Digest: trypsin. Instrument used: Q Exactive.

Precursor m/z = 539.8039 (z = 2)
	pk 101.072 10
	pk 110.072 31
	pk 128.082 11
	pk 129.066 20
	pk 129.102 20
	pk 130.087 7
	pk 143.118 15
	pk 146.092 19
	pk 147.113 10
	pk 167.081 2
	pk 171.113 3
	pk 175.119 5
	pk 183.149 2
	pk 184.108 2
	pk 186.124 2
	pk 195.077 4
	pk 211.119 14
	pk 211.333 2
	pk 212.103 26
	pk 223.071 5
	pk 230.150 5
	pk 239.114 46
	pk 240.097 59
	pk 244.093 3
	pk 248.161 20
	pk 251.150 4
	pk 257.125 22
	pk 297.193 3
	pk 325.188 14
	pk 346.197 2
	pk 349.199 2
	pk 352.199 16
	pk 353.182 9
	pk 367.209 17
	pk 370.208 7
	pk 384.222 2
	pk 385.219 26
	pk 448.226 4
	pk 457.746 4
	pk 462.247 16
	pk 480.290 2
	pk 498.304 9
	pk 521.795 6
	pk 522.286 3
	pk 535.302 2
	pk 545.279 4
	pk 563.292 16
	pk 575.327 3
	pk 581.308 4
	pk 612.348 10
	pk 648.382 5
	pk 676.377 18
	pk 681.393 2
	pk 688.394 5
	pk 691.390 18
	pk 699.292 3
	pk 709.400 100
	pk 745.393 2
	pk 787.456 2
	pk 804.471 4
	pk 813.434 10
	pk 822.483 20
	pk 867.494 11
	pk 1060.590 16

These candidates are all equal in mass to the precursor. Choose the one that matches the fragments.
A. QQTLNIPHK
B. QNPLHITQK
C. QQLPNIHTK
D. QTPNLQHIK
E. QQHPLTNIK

QQLPNIHTK (C). Ion matches (b and y): 3 for A, 2 for B, 10 for C, 1 for D and 4 for E.

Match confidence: 0.99
Assigned peaks: y1 at 147.11; y2 at 248.16; y3 at 385.22; y4 at 498.30; y5 at 612.35; y6 at 709.40; y7 at 822.48; b2 at 257.13; b3 at 370.21; b5 at 581.31; y1-H2O at 129.10; y1-NH3 at 130.09; y2-H2O at 230.15; y3-H2O at 367.21; y4-H2O at 480.29; y6-H2O at 691.39; y6-H2O^2 at 346.20; y7-H2O at 804.47; b2-H2O at 239.11; b2-NH3 at 240.10; b3-H2O at 352.20; b3-NH3 at 353.18; b5-H2O at 563.29; b6-H2O at 676.38; b7-H2O at 813.43; b8-H2O^2 at 457.75; a1 at 101.07; PN-CO internal at 184.11; PN internal at 212.10; IH internal at 251.15; LPN internal at 325.19; PNIH internal at 462.25; imm. H at 110.07